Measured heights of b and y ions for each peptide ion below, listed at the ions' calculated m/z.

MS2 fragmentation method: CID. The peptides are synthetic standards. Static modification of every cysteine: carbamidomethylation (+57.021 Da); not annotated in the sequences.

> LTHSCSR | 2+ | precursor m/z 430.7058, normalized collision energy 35
[175.119, 13] y(1)+
[215.139, 6] b(2)+
[220.119, 1] b(4)++
[255.110, 3] y(4)++
[262.151, 4] y(2)+
[300.134, 5] b(5)++
[323.640, 100] y(5)++
[352.198, 19] b(3)+
[374.164, 25] y(6)++
[422.182, 79] y(3)+
[439.230, 2] b(4)+
[509.214, 29] y(4)+
[599.261, 4] b(5)+
[646.273, 17] y(5)+
[686.293, 5] b(6)+
[747.320, 2] y(6)+

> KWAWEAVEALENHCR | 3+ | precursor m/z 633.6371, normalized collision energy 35
[236.608, 1] y(3)++
[286.653, 1] b(4)++
[293.629, 1] y(4)++
[315.182, 1] b(2)+
[335.150, 5] y(2)+
[351.174, 1] b(5)++
[358.151, 1] y(5)++
[386.219, 1] b(3)+
[414.693, 2] y(6)++
[436.227, 1] b(7)++
[450.211, 6] y(7)++
[472.209, 4] y(3)+
[514.733, 2] y(8)++
[536.267, 2] b(9)++
[564.267, 2] y(9)++
[572.298, 2] b(4)+
[586.251, 9] y(4)+
[592.809, 1] b(10)++
[599.785, 4] y(10)++
[657.330, 1] b(11)++
[664.307, 4] y(11)++
[701.341, 2] b(5)+
[714.351, 1] b(12)++
[715.294, 12] y(5)+
[757.346, 15] y(12)++
[772.378, 3] b(6)+
[782.881, 3] b(13)++
[792.865, 45] y(13)++
[828.378, 7] y(6)+
[862.896, 1] b(14)++
[871.446, 3] b(7)+
[885.904, 100] y(14)++
[899.415, 6] y(7)+
[1000.489, 4] b(8)+
[1028.458, 5] y(8)+
[1071.526, 4] b(9)+
[1127.526, 1] y(9)+
[1184.610, 1] b(10)+
[1198.563, 1] y(10)+
[1313.652, 1] b(11)+
[1327.606, 1] y(11)+
[1427.695, 1] b(12)+
[1513.685, 1] y(12)+
[1584.722, 1] y(13)+

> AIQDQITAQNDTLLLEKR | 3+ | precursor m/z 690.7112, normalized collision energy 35
[303.214, 3] y(2)+
[313.187, 5] b(3)+
[329.716, 1] y(5)++
[386.258, 1] y(6)++
[428.214, 4] b(4)+
[432.257, 1] y(3)+
[436.782, 1] y(7)++
[494.295, 1] y(8)++
[545.341, 2] y(4)+
[551.317, 4] y(9)++
[556.273, 8] b(5)+
[650.865, 31] y(11)++
[658.425, 3] y(5)+
[669.357, 17] b(6)+
[701.388, 75] y(12)++
[757.930, 59] y(13)++
[770.404, 3] b(7)+
[771.509, 2] y(6)+
[821.960, 28] y(14)++
[841.441, 2] b(8)+
[872.556, 3] y(7)+
[943.503, 100] y(16)++
[969.500, 1] b(9)+
[987.583, 1] y(8)+
[1000.045, 1] y(17)++
[1083.543, 1] b(10)+
[1101.626, 1] y(9)+
[1198.570, 1] b(11)+
[1229.685, 1] y(10)+
[1299.618, 1] b(12)+
[1300.722, 1] y(11)+
[1401.770, 1] y(12)+
[1412.702, 1] b(13)+
[1525.786, 1] b(14)+

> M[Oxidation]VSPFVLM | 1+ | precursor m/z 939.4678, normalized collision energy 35
[334.143, 3] b(3)+
[362.211, 2] y(3)+
[431.196, 7] b(4)+
[509.279, 2] y(4)+
[578.264, 14] b(5)+
[606.332, 52] y(5)+
[677.333, 66] b(6)+
[693.364, 25] y(6)+
[790.417, 100] b(7)+